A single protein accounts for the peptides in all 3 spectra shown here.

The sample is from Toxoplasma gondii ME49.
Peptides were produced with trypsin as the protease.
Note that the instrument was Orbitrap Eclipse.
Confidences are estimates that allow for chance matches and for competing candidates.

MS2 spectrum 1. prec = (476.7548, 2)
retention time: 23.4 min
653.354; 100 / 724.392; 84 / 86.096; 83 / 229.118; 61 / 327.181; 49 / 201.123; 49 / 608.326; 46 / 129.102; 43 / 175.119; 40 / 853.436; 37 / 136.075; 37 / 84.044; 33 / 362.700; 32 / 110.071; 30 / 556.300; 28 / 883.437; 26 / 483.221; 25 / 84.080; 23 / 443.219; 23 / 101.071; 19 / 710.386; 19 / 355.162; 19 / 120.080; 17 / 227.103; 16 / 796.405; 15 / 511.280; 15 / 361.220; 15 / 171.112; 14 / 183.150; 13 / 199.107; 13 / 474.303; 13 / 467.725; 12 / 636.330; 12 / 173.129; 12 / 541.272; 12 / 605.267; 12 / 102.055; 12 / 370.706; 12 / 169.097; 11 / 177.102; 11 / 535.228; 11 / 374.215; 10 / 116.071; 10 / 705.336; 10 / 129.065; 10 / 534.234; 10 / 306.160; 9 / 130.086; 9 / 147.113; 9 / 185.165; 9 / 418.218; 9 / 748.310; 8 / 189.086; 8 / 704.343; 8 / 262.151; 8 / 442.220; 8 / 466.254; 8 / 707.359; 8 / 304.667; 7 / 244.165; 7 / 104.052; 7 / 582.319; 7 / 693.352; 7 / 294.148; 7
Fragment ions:
* 653.354 = y5+
* 724.392 = y6+
* 86.096 = imm L/I
* 229.118 = b2+
* 327.181 = y5++
* 201.123 = a2+
* 175.119 = y1+
* 853.436 = y7+
* 84.044 = imm E-H2O
* 362.700 = y6++
* 110.071 = imm H
* 556.300 = y4+
* 443.219 = y3+
* 636.330 = y5-NH3+
* 102.055 = imm E
* 169.097 = AP internal
* 306.160 = y2+
* 418.218 = y7-H2O++
* 707.359 = y6-NH3+
* 104.052 = imm M
Top candidate: VEAPLHMR (confident)

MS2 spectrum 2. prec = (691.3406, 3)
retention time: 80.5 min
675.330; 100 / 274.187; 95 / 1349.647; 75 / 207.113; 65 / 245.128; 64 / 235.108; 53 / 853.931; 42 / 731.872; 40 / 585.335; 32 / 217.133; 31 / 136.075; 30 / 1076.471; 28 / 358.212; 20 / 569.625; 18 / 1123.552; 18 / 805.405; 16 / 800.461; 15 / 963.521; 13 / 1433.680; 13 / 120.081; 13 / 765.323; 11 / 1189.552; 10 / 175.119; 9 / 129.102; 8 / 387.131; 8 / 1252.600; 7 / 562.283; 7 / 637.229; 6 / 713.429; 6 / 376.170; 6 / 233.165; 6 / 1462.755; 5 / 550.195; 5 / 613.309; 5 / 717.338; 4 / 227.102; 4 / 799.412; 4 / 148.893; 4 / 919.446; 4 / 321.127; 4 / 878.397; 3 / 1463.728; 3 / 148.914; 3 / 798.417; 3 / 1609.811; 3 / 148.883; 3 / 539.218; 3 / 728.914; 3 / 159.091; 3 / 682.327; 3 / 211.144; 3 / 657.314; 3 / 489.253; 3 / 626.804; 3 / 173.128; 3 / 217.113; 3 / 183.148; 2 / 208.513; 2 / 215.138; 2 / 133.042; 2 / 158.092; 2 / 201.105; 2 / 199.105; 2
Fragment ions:
* 675.330 = y11++
* 274.187 = y2+
* 1349.647 = y11+
* 207.113 = a2+
* 245.128 = PF internal
* 235.108 = b2+
* 853.931 = y14++
* 731.872 = y12++
* 585.335 = y5+
* 217.133 = PF-CO internal
* 136.075 = imm Y
* 358.212 = PFL internal
* 569.625 = y14+++
* 1123.552 = y9+
* 805.405 = y13++
* 800.461 = y7+
* 963.521 = y8+
* 120.081 = imm F
* 765.323 = PEC(cam)YSK internal
* 175.119 = y1+
* 387.131 = PEC(cam) internal
* 1252.600 = y10+
* 562.283 = y9++
* 637.229 = PEC(cam)YS internal
* 713.429 = y6+
* 376.170 = MPF internal
* 550.195 = PEC(cam)Y internal
* 227.102 = PE internal
* 919.446 = y15++
* 1609.811 = y13+
* 211.144 = LP internal
* 489.253 = MPFL internal
* 626.804 = y10++
* 183.148 = LP-CO internal
* 133.042 = imm C(cam)
* 158.092 = y1-NH3+
* 199.105 = PE-CO internal
Top candidate: AYMPFLPEC(cam)YSKPVDVR (confident)

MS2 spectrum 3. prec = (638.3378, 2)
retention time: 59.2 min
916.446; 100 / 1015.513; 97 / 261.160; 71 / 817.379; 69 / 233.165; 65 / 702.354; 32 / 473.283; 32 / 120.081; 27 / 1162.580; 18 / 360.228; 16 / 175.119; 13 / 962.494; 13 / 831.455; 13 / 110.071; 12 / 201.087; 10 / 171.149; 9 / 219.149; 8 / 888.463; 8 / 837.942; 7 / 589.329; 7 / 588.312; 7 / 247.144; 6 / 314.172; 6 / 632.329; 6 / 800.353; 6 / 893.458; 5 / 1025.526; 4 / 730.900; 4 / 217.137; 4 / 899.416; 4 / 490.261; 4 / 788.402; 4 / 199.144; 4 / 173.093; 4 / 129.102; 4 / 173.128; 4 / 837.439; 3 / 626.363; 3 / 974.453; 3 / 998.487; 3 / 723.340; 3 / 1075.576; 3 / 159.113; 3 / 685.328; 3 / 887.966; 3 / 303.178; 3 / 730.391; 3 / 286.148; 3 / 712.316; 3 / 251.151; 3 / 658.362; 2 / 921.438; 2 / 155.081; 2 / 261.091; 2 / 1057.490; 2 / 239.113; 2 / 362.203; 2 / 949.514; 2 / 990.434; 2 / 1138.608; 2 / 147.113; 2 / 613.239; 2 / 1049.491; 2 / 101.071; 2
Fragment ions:
* 916.446 = y8+
* 1015.513 = y9+
* 261.160 = b2+
* 817.379 = y7+
* 233.165 = a2+
* 702.354 = y6+
* 473.283 = y4+
* 120.081 = imm F
* 1162.580 = y10+
* 360.228 = b3+
* 175.119 = y1+
* 171.149 = VV-CO internal
* 219.149 = FV-CO internal
* 588.312 = y5+
* 247.144 = FV internal
* 800.353 = y7-NH3+
* 899.416 = y8-NH3+
* 199.144 = VV internal
* 998.487 = y9-NH3+
* 685.328 = y6-NH3+
* 303.178 = y2+
* 286.148 = y2-NH3+
* 101.071 = imm Q
Top candidate: IFVVDNDGLQR (confident)
Probable co-eluting peptide: AEIMEIVQQSK/2 at m/z 638.33, with y1+ 147.113, b2+ 201.087, b3+ 314.172, y3+ 362.203, y4+ 490.261, y5+ 589.329, y7+ 831.455, y8+ 962.494, y9+ 1075.576

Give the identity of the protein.
Uncharacterized protein (TGME49_211030, A0A125YG59).

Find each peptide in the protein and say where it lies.
IFVVDNDGLQR (21-31), VEAPLHMR (38-45), AYMPFLPECYSKPVDVR (125-141).

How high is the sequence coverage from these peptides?
19% (36 of 191 residues).